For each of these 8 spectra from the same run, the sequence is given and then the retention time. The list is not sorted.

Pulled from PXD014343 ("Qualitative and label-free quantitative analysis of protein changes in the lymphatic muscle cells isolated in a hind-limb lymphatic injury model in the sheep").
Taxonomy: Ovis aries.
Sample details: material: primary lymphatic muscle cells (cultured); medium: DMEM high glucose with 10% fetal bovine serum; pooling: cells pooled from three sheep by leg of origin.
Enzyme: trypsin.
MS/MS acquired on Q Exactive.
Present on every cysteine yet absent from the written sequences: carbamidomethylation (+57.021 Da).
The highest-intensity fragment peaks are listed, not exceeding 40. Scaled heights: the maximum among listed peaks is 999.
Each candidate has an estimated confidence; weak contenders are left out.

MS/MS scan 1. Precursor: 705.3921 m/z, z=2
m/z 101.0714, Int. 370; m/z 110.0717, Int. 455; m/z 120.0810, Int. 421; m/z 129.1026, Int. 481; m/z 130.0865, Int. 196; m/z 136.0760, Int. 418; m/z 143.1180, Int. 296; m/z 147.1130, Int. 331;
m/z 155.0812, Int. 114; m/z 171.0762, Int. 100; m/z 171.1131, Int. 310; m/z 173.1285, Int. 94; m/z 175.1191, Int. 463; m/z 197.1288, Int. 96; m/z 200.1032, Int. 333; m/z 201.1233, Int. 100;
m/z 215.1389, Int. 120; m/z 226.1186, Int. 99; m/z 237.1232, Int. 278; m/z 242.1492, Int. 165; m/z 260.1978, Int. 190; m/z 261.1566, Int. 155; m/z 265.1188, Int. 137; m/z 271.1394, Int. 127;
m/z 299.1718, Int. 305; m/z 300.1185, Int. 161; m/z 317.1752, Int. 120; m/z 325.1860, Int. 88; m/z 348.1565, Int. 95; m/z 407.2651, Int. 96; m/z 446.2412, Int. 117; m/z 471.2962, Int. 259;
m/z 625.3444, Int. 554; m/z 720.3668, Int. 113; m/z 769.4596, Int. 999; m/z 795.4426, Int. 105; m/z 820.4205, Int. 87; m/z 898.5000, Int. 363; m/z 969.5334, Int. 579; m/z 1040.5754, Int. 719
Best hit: AVAQAAEPLEAALR
Chance of being right: 99%
Fragment ions:
m/z 101.0714, Int. 370 = immonium Q; m/z 110.0717, Int. 455 = ?; m/z 120.0810, Int. 421 = ?; m/z 129.1026, Int. 481 = ?; m/z 130.0865, Int. 196 = ?; m/z 136.0760, Int. 418 = ?; m/z 143.1180, Int. 296 = a2; m/z 147.1130, Int. 331 = ?;
m/z 155.0812, Int. 114 = ?; m/z 171.0762, Int. 100 = ?; m/z 171.1131, Int. 310 = b2; m/z 173.1285, Int. 94 = ?; m/z 175.1191, Int. 463 = y1; m/z 197.1288, Int. 96 = ?; m/z 200.1032, Int. 333 = ?; m/z 201.1233, Int. 100 = ?;
m/z 215.1389, Int. 120 = ?; m/z 226.1186, Int. 99 = ?; m/z 237.1232, Int. 278 = ?; m/z 242.1492, Int. 165 = b3; m/z 260.1978, Int. 190 = ?; m/z 261.1566, Int. 155 = ?; m/z 265.1188, Int. 137 = ?; m/z 271.1394, Int. 127 = internal AQA;
m/z 299.1718, Int. 305 = internal VAQ; m/z 300.1185, Int. 161 = ?; m/z 317.1752, Int. 120 = ?; m/z 325.1860, Int. 88 = ?; m/z 348.1565, Int. 95 = ?; m/z 407.2651, Int. 96 = ?; m/z 446.2412, Int. 117 = ?; m/z 471.2962, Int. 259 = ?;
m/z 625.3444, Int. 554 = ?; m/z 720.3668, Int. 113 = b8-H2O; m/z 769.4596, Int. 999 = y7; m/z 795.4426, Int. 105 = ?; m/z 820.4205, Int. 87 = ?; m/z 898.5000, Int. 363 = y8; m/z 969.5334, Int. 579 = y9; m/z 1040.5754, Int. 719 = y10
Eluted at 56.8 min

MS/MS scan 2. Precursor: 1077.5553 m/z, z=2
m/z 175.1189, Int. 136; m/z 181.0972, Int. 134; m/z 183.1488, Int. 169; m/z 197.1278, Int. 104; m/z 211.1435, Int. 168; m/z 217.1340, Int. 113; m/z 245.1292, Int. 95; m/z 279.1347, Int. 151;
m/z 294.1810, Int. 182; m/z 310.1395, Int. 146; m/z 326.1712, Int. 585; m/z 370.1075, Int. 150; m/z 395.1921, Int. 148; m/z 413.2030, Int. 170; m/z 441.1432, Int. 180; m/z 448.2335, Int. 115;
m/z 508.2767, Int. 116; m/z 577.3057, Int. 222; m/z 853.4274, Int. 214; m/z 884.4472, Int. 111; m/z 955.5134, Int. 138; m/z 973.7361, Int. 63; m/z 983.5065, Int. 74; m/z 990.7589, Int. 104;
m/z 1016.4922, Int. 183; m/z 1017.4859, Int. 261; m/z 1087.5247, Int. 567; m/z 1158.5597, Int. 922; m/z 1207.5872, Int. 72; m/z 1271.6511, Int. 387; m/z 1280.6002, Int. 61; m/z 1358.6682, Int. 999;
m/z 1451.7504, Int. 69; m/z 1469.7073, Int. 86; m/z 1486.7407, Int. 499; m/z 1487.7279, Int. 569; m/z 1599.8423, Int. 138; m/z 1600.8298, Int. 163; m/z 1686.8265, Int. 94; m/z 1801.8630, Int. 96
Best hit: AAPLDSIQSLAAYYIECIR
Chance of being right: 90%
Fragment ions:
m/z 175.1189, Int. 136 = y1; m/z 181.0972, Int. 134 = ?; m/z 183.1488, Int. 169 = internal PL-CO; m/z 197.1278, Int. 104 = ?; m/z 211.1435, Int. 168 = internal PL; m/z 217.1340, Int. 113 = ?; m/z 245.1292, Int. 95 = ?; m/z 279.1347, Int. 151 = ?;
m/z 294.1810, Int. 182 = ?; m/z 310.1395, Int. 146 = ?; m/z 326.1712, Int. 585 = internal PLD; m/z 370.1075, Int. 150 = ?; m/z 395.1921, Int. 148 = ?; m/z 413.2030, Int. 170 = internal PLDS; m/z 441.1432, Int. 180 = ?; m/z 448.2335, Int. 115 = y3;
m/z 508.2767, Int. 116 = ?; m/z 577.3057, Int. 222 = ?; m/z 853.4274, Int. 214 = y6; m/z 884.4472, Int. 111 = ?; m/z 955.5134, Int. 138 = ?; m/z 973.7361, Int. 63 = ?; m/z 983.5065, Int. 74 = ?; m/z 990.7589, Int. 104 = ?;
m/z 1016.4922, Int. 183 = y7; m/z 1017.4859, Int. 261 = ?; m/z 1087.5247, Int. 567 = y8; m/z 1158.5597, Int. 922 = y9; m/z 1207.5872, Int. 72 = ?; m/z 1271.6511, Int. 387 = y10; m/z 1280.6002, Int. 61 = ?; m/z 1358.6682, Int. 999 = y11;
m/z 1451.7504, Int. 69 = ?; m/z 1469.7073, Int. 86 = y12-NH3; m/z 1486.7407, Int. 499 = y12; m/z 1487.7279, Int. 569 = ?; m/z 1599.8423, Int. 138 = y13; m/z 1600.8298, Int. 163 = ?; m/z 1686.8265, Int. 94 = y14; m/z 1801.8630, Int. 96 = y15
Eluted at 106.5 min

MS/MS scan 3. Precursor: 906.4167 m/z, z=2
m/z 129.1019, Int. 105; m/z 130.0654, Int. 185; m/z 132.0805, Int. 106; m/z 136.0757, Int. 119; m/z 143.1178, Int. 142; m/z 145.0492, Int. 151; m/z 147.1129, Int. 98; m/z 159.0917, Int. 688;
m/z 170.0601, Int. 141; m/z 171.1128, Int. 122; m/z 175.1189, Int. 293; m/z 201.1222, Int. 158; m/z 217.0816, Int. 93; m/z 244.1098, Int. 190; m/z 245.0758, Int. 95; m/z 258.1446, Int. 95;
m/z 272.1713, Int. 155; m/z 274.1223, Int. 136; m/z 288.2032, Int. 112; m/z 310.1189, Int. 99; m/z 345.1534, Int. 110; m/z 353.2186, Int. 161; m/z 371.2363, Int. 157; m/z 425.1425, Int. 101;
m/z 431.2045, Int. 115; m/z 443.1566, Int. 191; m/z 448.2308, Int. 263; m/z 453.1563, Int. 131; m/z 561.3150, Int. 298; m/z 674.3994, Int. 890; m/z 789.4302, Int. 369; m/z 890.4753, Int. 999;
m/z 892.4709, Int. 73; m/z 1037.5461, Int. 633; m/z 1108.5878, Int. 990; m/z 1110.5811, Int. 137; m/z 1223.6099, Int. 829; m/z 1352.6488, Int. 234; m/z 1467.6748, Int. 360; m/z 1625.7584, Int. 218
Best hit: WGTDEDAFTDILCLR
Chance of being right: 99%
Fragment ions:
m/z 129.1019, Int. 105 = ?; m/z 130.0654, Int. 185 = ?; m/z 132.0805, Int. 106 = ?; m/z 136.0757, Int. 119 = ?; m/z 143.1178, Int. 142 = ?; m/z 145.0492, Int. 151 = ?; m/z 147.1129, Int. 98 = ?; m/z 159.0917, Int. 688 = immonium W;
m/z 170.0601, Int. 141 = ?; m/z 171.1128, Int. 122 = ?; m/z 175.1189, Int. 293 = y1; m/z 201.1222, Int. 158 = ?; m/z 217.0816, Int. 93 = internal TD; m/z 244.1098, Int. 190 = b2; m/z 245.0758, Int. 95 = internal DE; m/z 258.1446, Int. 95 = ?;
m/z 272.1713, Int. 155 = ?; m/z 274.1223, Int. 136 = internal LC; m/z 288.2032, Int. 112 = y2; m/z 310.1189, Int. 99 = ?; m/z 345.1534, Int. 110 = b3; m/z 353.2186, Int. 161 = ?; m/z 371.2363, Int. 157 = ?; m/z 425.1425, Int. 101 = ?;
m/z 431.2045, Int. 115 = y3-NH3; m/z 443.1566, Int. 191 = ?; m/z 448.2308, Int. 263 = y3; m/z 453.1563, Int. 131 = ?; m/z 561.3150, Int. 298 = y4; m/z 674.3994, Int. 890 = y5; m/z 789.4302, Int. 369 = y6; m/z 890.4753, Int. 999 = y7;
m/z 892.4709, Int. 73 = ?; m/z 1037.5461, Int. 633 = y8; m/z 1108.5878, Int. 990 = y9; m/z 1110.5811, Int. 137 = ?; m/z 1223.6099, Int. 829 = y10; m/z 1352.6488, Int. 234 = y11; m/z 1467.6748, Int. 360 = y12; m/z 1625.7584, Int. 218 = y14
Eluted at 97.5 min

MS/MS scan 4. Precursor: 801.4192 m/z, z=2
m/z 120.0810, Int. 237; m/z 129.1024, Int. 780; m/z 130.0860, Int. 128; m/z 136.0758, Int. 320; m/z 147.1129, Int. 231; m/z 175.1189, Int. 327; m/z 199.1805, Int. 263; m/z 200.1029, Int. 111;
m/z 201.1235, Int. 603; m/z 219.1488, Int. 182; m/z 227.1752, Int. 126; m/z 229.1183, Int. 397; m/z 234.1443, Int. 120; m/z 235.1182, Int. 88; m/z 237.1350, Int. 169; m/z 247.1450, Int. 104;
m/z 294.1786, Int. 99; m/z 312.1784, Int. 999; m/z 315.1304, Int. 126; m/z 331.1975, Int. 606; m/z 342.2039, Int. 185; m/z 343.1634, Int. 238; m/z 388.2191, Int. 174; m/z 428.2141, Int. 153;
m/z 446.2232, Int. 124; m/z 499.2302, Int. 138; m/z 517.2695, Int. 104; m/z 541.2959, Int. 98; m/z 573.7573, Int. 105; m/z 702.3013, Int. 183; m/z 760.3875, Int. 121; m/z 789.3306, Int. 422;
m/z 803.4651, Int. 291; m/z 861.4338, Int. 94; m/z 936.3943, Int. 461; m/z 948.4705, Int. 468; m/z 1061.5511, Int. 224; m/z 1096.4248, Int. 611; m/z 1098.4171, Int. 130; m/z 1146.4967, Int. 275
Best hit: LLDAQLSTGGTVDPSK
Chance of being right: 99%
Fragment ions:
m/z 120.0810, Int. 237 = ?; m/z 129.1024, Int. 780 = y1-H2O; m/z 130.0860, Int. 128 = y1-NH3; m/z 136.0758, Int. 320 = ?; m/z 147.1129, Int. 231 = y1; m/z 175.1189, Int. 327 = ?; m/z 199.1805, Int. 263 = a2; m/z 200.1029, Int. 111 = ?;
m/z 201.1235, Int. 603 = ?; m/z 219.1488, Int. 182 = ?; m/z 227.1752, Int. 126 = b2; m/z 229.1183, Int. 397 = ?; m/z 234.1443, Int. 120 = y2; m/z 235.1182, Int. 88 = ?; m/z 237.1350, Int. 169 = ?; m/z 247.1450, Int. 104 = ?;
m/z 294.1786, Int. 99 = ?; m/z 312.1784, Int. 999 = ?; m/z 315.1304, Int. 126 = internal DAQ; m/z 331.1975, Int. 606 = y3; m/z 342.2039, Int. 185 = b3; m/z 343.1634, Int. 238 = ?; m/z 388.2191, Int. 174 = ?; m/z 428.2141, Int. 153 = y4-H2O;
m/z 446.2232, Int. 124 = y4; m/z 499.2302, Int. 138 = ?; m/z 517.2695, Int. 104 = ?; m/z 541.2959, Int. 98 = b5; m/z 573.7573, Int. 105 = ?; m/z 702.3013, Int. 183 = ?; m/z 760.3875, Int. 121 = y8; m/z 789.3306, Int. 422 = ?;
m/z 803.4651, Int. 291 = ?; m/z 861.4338, Int. 94 = y9; m/z 936.3943, Int. 461 = ?; m/z 948.4705, Int. 468 = y10; m/z 1061.5511, Int. 224 = y11; m/z 1096.4248, Int. 611 = ?; m/z 1098.4171, Int. 130 = ?; m/z 1146.4967, Int. 275 = ?
Eluted at 47.8 min

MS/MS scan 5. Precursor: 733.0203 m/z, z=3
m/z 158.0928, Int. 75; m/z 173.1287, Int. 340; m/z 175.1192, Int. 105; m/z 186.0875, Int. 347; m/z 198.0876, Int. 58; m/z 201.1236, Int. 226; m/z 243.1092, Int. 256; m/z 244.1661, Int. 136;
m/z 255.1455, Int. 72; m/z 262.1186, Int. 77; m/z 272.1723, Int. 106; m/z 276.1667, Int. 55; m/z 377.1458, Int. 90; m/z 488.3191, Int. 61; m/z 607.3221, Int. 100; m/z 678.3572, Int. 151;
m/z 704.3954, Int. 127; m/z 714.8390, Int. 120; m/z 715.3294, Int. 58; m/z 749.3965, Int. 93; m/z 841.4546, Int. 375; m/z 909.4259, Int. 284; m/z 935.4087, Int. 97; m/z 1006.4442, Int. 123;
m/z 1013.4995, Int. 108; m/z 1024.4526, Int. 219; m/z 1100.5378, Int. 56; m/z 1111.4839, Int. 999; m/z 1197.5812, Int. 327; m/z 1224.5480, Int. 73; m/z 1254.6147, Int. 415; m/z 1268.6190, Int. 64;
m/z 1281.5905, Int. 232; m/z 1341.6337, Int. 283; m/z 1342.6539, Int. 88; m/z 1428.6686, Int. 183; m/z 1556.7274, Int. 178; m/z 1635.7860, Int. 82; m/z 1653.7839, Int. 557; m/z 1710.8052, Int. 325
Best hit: SLAGSAGPGASSGPSGDHSELVTR
Chance of being right: 99%
Fragment ions:
m/z 158.0928, Int. 75 = y1-NH3; m/z 173.1287, Int. 340 = a2; m/z 175.1192, Int. 105 = y1; m/z 186.0875, Int. 347 = ?; m/z 198.0876, Int. 58 = ?; m/z 201.1236, Int. 226 = b2; m/z 243.1092, Int. 256 = ?; m/z 244.1661, Int. 136 = a3;
m/z 255.1455, Int. 72 = ?; m/z 262.1186, Int. 77 = ?; m/z 272.1723, Int. 106 = ?; m/z 276.1667, Int. 55 = y2; m/z 377.1458, Int. 90 = ?; m/z 488.3191, Int. 61 = y4; m/z 607.3221, Int. 100 = ?; m/z 678.3572, Int. 151 = ?;
m/z 704.3954, Int. 127 = y6; m/z 714.8390, Int. 120 = y14^2; m/z 715.3294, Int. 58 = ?; m/z 749.3965, Int. 93 = ?; m/z 841.4546, Int. 375 = y7; m/z 909.4259, Int. 284 = ?; m/z 935.4087, Int. 97 = ?; m/z 1006.4442, Int. 123 = ?;
m/z 1013.4995, Int. 108 = y9; m/z 1024.4526, Int. 219 = ?; m/z 1100.5378, Int. 56 = y10; m/z 1111.4839, Int. 999 = ?; m/z 1197.5812, Int. 327 = y11; m/z 1224.5480, Int. 73 = ?; m/z 1254.6147, Int. 415 = y12; m/z 1268.6190, Int. 64 = ?;
m/z 1281.5905, Int. 232 = ?; m/z 1341.6337, Int. 283 = y13; m/z 1342.6539, Int. 88 = ?; m/z 1428.6686, Int. 183 = y14; m/z 1556.7274, Int. 178 = y16; m/z 1635.7860, Int. 82 = y17-H2O; m/z 1653.7839, Int. 557 = y17; m/z 1710.8052, Int. 325 = y18
Apparently also in the isolation window: NAGISDCAATAYPR, 2+, precursor 733.84. Ions: 186.0875 [b2], 243.1092 [b3], 272.1723 [y2], 607.3221 [y5], 678.3572 [y6], 749.3965 [y7], 909.4259 [y8], 1024.4526 [y9], 1111.4839 [y10], 1281.5905 [y12]
Eluted at 32.1 min

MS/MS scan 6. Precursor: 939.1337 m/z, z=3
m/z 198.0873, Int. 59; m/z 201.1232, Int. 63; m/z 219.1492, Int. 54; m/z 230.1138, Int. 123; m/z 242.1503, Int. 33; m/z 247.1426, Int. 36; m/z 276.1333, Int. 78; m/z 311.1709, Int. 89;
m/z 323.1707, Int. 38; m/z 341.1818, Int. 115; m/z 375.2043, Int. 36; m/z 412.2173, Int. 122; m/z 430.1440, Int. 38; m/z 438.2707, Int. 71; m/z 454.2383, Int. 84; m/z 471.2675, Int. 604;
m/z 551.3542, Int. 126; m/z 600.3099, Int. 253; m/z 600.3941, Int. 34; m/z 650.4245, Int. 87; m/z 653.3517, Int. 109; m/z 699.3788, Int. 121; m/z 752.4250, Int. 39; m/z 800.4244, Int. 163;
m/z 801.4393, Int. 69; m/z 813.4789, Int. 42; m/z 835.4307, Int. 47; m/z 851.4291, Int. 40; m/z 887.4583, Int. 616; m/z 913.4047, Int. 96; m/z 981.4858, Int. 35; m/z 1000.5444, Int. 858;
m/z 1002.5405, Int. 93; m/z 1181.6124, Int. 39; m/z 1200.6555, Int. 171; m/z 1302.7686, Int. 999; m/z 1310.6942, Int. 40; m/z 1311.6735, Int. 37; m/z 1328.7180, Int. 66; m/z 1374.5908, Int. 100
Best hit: VFQSSSNYAENFIQSIISTVEPAQR
Chance of being right: 99%
Fragment ions:
m/z 198.0873, Int. 59 = ?; m/z 201.1232, Int. 63 = internal SI; m/z 219.1492, Int. 54 = a2; m/z 230.1138, Int. 123 = ?; m/z 242.1503, Int. 33 = internal IQ; m/z 247.1426, Int. 36 = b2; m/z 276.1333, Int. 78 = internal FQ; m/z 311.1709, Int. 89 = ?;
m/z 323.1707, Int. 38 = ?; m/z 341.1818, Int. 115 = ?; m/z 375.2043, Int. 36 = b3; m/z 412.2173, Int. 122 = ?; m/z 430.1440, Int. 38 = ?; m/z 438.2707, Int. 71 = ?; m/z 454.2383, Int. 84 = y4-NH3; m/z 471.2675, Int. 604 = y4;
m/z 551.3542, Int. 126 = ?; m/z 600.3099, Int. 253 = y5; m/z 600.3941, Int. 34 = ?; m/z 650.4245, Int. 87 = ?; m/z 653.3517, Int. 109 = ?; m/z 699.3788, Int. 121 = y6; m/z 752.4250, Int. 39 = ?; m/z 800.4244, Int. 163 = y7;
m/z 801.4393, Int. 69 = ?; m/z 813.4789, Int. 42 = ?; m/z 835.4307, Int. 47 = ?; m/z 851.4291, Int. 40 = ?; m/z 887.4583, Int. 616 = y8; m/z 913.4047, Int. 96 = b8; m/z 981.4858, Int. 35 = ?; m/z 1000.5444, Int. 858 = y9;
m/z 1002.5405, Int. 93 = ?; m/z 1181.6124, Int. 39 = ?; m/z 1200.6555, Int. 171 = y11; m/z 1302.7686, Int. 999 = ?; m/z 1310.6942, Int. 40 = y12-H2O; m/z 1311.6735, Int. 37 = ?; m/z 1328.7180, Int. 66 = y12; m/z 1374.5908, Int. 100 = b12
Eluted at 107.9 min

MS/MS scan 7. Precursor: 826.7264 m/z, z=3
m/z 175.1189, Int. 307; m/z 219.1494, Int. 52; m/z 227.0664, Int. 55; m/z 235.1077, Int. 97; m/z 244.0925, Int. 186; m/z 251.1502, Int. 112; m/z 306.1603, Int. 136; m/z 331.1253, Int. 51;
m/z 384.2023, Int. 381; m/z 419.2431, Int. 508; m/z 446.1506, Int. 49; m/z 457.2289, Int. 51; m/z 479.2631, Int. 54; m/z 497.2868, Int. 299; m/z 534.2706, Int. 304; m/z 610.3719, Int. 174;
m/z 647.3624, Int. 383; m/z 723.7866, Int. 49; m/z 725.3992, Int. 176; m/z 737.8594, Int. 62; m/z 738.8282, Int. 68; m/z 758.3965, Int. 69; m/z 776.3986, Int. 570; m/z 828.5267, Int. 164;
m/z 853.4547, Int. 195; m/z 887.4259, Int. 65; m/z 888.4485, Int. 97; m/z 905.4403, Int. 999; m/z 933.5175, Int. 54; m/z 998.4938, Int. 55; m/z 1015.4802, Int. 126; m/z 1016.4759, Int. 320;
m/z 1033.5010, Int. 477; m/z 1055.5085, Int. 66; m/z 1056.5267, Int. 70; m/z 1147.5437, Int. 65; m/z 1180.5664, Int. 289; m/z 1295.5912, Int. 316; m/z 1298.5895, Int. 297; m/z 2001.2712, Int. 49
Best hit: FVHLLDQSDQDFQEELDLMR
Chance of being right: 99%
Fragment ions:
m/z 175.1189, Int. 307 = y1; m/z 219.1494, Int. 52 = a2; m/z 227.0664, Int. 55 = ?; m/z 235.1077, Int. 97 = ?; m/z 244.0925, Int. 186 = internal DQ; m/z 251.1502, Int. 112 = internal HL; m/z 306.1603, Int. 136 = y2; m/z 331.1253, Int. 51 = internal DQS;
m/z 384.2023, Int. 381 = b3; m/z 419.2431, Int. 508 = y3; m/z 446.1506, Int. 49 = internal DQSD; m/z 457.2289, Int. 51 = ?; m/z 479.2631, Int. 54 = internal HLLD; m/z 497.2868, Int. 299 = b4; m/z 534.2706, Int. 304 = y4; m/z 610.3719, Int. 174 = b5;
m/z 647.3624, Int. 383 = y5; m/z 723.7866, Int. 49 = ?; m/z 725.3992, Int. 176 = b6; m/z 737.8594, Int. 62 = ?; m/z 738.8282, Int. 68 = ?; m/z 758.3965, Int. 69 = ?; m/z 776.3986, Int. 570 = y6; m/z 828.5267, Int. 164 = ?;
m/z 853.4547, Int. 195 = b7; m/z 887.4259, Int. 65 = y7-H2O; m/z 888.4485, Int. 97 = ?; m/z 905.4403, Int. 999 = y7; m/z 933.5175, Int. 54 = ?; m/z 998.4938, Int. 55 = ?; m/z 1015.4802, Int. 126 = y8-H2O; m/z 1016.4759, Int. 320 = y8-NH3;
m/z 1033.5010, Int. 477 = y8; m/z 1055.5085, Int. 66 = b9; m/z 1056.5267, Int. 70 = ?; m/z 1147.5437, Int. 65 = ?; m/z 1180.5664, Int. 289 = y9; m/z 1295.5912, Int. 316 = y10; m/z 1298.5895, Int. 297 = b11; m/z 2001.2712, Int. 49 = ?
Eluted at 93.5 min

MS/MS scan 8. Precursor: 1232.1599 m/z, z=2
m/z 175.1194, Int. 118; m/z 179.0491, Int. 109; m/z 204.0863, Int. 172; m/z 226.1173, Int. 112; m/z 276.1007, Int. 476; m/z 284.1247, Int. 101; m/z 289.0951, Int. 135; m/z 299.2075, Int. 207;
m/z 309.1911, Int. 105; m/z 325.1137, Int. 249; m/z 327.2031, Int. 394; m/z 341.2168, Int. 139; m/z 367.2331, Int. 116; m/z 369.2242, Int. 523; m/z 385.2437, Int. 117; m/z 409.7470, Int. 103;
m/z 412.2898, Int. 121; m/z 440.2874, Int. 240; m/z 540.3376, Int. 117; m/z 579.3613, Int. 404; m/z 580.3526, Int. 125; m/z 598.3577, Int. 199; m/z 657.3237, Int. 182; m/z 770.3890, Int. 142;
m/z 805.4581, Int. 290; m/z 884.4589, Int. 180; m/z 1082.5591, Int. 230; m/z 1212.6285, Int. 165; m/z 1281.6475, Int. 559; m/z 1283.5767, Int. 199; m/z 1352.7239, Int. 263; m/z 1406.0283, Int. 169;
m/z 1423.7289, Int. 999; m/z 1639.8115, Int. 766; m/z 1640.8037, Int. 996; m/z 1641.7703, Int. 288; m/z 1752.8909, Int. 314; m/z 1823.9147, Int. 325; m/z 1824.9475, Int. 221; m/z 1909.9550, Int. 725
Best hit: ILGGVISAISEAAAQYNPEPLPPR
Chance of being right: 99%
Fragment ions:
m/z 175.1194, Int. 118 = y1; m/z 179.0491, Int. 109 = ?; m/z 204.0863, Int. 172 = ?; m/z 226.1173, Int. 112 = ?; m/z 276.1007, Int. 476 = ?; m/z 284.1247, Int. 101 = ?; m/z 289.0951, Int. 135 = ?; m/z 299.2075, Int. 207 = ?;
m/z 309.1911, Int. 105 = ?; m/z 325.1137, Int. 249 = ?; m/z 327.2031, Int. 394 = internal LGGV; m/z 341.2168, Int. 139 = b4; m/z 367.2331, Int. 116 = ?; m/z 369.2242, Int. 523 = y3; m/z 385.2437, Int. 117 = internal ISAI; m/z 409.7470, Int. 103 = ?;
m/z 412.2898, Int. 121 = a5; m/z 440.2874, Int. 240 = b5; m/z 540.3376, Int. 117 = ?; m/z 579.3613, Int. 404 = y5; m/z 580.3526, Int. 125 = ?; m/z 598.3577, Int. 199 = ?; m/z 657.3237, Int. 182 = ?; m/z 770.3890, Int. 142 = ?;
m/z 805.4581, Int. 290 = y7; m/z 884.4589, Int. 180 = ?; m/z 1082.5591, Int. 230 = y9; m/z 1212.6285, Int. 165 = ?; m/z 1281.6475, Int. 559 = y11; m/z 1283.5767, Int. 199 = ?; m/z 1352.7239, Int. 263 = ?; m/z 1406.0283, Int. 169 = ?;
m/z 1423.7289, Int. 999 = y13; m/z 1639.8115, Int. 766 = y15; m/z 1640.8037, Int. 996 = y15 isotope; m/z 1641.7703, Int. 288 = ?; m/z 1752.8909, Int. 314 = y16; m/z 1823.9147, Int. 325 = y17; m/z 1824.9475, Int. 221 = ?; m/z 1909.9550, Int. 725 = ?
Eluted at 103.8 min